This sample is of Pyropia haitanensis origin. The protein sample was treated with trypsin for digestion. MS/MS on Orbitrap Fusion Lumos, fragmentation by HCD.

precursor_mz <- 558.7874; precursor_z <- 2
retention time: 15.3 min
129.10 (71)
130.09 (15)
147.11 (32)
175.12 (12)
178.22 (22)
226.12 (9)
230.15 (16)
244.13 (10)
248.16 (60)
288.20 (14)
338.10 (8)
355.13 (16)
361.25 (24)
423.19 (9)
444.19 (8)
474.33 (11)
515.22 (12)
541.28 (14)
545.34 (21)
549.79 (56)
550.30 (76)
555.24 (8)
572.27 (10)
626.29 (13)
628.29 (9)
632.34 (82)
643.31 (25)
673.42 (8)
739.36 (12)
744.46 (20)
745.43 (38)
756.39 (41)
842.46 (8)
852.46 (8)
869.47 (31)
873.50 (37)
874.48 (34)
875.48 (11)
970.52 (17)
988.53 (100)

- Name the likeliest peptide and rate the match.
  QNEISQEIR - 0.95

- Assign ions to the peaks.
  175.12 y1; 288.20 y2; 632.34 y5; 745.43 y6; 572.27 b5; 355.13 b3-NH3; 555.24 b5-NH3; 549.79 precursor-H2O++

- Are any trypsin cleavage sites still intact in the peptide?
  No missed sites.

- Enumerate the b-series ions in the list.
  b5.